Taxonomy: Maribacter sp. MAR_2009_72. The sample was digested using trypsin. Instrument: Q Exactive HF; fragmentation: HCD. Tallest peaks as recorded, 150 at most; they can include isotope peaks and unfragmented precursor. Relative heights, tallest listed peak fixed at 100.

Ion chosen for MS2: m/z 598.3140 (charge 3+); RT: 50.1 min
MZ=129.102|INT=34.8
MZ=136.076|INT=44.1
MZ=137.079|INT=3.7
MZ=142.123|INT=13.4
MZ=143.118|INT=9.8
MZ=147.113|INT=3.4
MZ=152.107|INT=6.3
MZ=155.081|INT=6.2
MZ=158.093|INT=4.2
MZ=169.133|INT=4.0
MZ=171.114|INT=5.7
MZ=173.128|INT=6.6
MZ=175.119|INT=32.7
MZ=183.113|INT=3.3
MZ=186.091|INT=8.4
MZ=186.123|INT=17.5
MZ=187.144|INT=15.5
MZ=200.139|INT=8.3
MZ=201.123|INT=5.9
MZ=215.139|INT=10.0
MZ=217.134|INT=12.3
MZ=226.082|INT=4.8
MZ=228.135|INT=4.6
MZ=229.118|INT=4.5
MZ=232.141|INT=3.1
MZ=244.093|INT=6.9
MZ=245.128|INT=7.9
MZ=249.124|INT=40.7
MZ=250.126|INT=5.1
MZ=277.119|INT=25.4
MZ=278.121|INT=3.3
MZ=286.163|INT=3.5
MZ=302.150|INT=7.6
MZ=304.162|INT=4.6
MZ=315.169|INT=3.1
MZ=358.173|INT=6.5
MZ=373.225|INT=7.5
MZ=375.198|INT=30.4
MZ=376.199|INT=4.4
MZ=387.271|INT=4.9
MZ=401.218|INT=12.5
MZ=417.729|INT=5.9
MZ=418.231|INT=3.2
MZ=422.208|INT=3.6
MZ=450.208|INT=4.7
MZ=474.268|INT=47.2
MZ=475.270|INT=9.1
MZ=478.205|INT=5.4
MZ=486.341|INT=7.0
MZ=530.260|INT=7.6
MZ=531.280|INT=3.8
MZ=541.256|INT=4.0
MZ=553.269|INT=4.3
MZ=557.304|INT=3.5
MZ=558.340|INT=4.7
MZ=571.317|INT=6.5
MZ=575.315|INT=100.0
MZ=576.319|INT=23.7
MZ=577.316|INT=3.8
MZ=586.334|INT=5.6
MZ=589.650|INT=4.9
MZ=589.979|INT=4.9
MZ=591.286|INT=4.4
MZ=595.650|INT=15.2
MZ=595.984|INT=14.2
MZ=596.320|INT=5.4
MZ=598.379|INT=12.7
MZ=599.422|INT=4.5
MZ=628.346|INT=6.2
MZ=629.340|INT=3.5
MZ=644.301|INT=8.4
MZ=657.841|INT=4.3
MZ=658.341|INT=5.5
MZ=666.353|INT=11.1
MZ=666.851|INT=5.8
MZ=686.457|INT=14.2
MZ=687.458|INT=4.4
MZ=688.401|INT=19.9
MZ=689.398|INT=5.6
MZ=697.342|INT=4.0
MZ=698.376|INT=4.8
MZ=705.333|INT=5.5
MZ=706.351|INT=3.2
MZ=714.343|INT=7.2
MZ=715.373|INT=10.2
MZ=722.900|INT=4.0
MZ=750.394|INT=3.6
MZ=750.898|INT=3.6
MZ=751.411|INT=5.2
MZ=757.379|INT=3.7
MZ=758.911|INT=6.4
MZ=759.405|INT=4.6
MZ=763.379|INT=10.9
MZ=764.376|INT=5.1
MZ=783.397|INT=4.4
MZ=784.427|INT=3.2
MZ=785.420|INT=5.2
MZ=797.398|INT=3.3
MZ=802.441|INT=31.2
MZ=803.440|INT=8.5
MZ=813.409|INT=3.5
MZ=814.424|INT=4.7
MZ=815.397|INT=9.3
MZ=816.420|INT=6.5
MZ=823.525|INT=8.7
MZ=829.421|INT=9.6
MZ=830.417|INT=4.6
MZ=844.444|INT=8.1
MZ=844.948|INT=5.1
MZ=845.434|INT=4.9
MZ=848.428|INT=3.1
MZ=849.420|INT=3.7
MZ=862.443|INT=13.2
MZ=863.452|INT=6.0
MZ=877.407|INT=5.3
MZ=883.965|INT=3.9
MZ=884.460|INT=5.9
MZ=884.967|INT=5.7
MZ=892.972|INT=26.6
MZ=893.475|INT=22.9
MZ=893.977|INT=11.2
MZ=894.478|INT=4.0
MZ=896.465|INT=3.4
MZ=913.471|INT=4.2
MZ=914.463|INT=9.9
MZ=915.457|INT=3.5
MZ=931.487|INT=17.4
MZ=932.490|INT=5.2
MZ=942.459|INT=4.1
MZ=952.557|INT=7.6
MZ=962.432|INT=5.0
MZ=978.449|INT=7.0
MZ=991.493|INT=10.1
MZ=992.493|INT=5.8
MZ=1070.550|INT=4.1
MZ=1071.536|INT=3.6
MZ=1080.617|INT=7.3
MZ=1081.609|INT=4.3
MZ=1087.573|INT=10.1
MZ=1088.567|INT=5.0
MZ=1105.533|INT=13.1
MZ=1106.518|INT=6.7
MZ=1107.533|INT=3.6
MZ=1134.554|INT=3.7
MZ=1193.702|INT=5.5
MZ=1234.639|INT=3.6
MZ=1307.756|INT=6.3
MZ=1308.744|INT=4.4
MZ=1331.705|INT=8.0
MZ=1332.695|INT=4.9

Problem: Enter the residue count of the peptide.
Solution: A total of 16 residues.

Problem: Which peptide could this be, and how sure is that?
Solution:
* FEGKPFGVENLTVAER (99%)

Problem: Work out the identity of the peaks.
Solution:
175.12 → y1
304.16 → y2
375.20 → y3
474.27 → y4
575.32 → y5
688.40 → y6
802.44 → y7
931.49 → y8
1087.57 → y10
1234.64 → y11
1331.71 → y12
666.35 → y12²⁺
758.91 → y14²⁺
277.12 → b2
706.35 → b6
763.38 → b7
862.44 → b8
991.49 → b9
1105.53 → b10
553.27 → b10²⁺
158.09 → y1-NH3
358.17 → y3-NH3
557.30 → y5-H2O
784.43 → y7-H2O
785.42 → y7-NH3
913.47 → y8-H2O
914.46 → y8-NH3
1070.55 → y10-NH3
657.84 → y12-NH3²⁺
750.39 → y14-NH3²⁺
814.42 → y15-H2O²⁺
844.44 → b8-H2O
249.12 → a2
143.12 → int. VA-CO
171.11 → int. VA
173.13 → int. TV-CO
183.11 → int. TV-H2O
186.12 → int. GK
187.14 → int. LT-CO
200.14 → int. NL-CO
201.12 → int. TV
215.14 → int. LT
217.13 → int. PF-CO
226.08 → int. EN-H2O
228.14 → int. NL
229.12 → int. VE
244.09 → int. EN
245.13 → int. PF
302.15 → int. PFG
315.17 → int. EGK
373.23 → int. KPF
401.22 → int. PFGV
530.26 → int. PFGVE
644.30 → int. PFGVEN
250.13 → a2 13C
278.12 → b2 13C
376.20 → y3 13C
475.27 → y4 13C
576.32 → y5 13C
658.34 → y12-NH3²⁺ 13C
666.85 → y12²⁺ 13C
689.40 → y6 13C
750.90 → y14-NH3²⁺ 13C
764.38 → b7 13C
803.44 → y7 13C
863.45 → b8 13C
932.49 → y8 13C
992.49 → b9 13C
1088.57 → y10 13C

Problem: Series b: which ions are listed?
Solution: b2, b6, b7, b8, b9 and b10.

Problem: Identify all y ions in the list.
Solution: y1, y2, y3, y4, y5, y6, y7, y8, y10, y11, y12 and y14.

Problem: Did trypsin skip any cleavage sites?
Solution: There are none.